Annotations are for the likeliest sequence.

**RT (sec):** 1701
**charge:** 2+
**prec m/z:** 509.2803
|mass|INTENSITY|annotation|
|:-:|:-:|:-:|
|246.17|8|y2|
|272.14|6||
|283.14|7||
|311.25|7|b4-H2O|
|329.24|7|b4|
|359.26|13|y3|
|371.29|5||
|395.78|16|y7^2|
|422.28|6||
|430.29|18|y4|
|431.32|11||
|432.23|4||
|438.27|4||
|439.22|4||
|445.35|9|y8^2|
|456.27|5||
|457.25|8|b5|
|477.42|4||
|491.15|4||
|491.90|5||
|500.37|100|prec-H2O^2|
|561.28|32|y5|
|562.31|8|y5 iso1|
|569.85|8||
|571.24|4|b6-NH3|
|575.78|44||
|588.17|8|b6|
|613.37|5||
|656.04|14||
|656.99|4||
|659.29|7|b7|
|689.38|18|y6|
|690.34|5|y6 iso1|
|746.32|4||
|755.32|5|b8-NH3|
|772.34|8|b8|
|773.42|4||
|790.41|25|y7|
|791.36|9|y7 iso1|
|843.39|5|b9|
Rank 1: AGVTQMALAR
Estimated confidence: very high
Modified residues: none
Formula: C42H76N14O13S
Backbone bonds with an ion: 8 of 9
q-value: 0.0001
Source protein: Uncharacterized protein (CHLRE_05g240850v5, A8J841)
Location: 164-173
Organism: Chlamydomonas reinhardtii
Measured neutral mass: 1016.546 Da

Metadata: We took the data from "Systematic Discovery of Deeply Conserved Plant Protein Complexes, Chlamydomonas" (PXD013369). Source species: Chlamydomonas reinhardtii. Cleavage enzyme: trypsin. The fragments were produced by CID. Fragment tolerance: 0.5 m/z.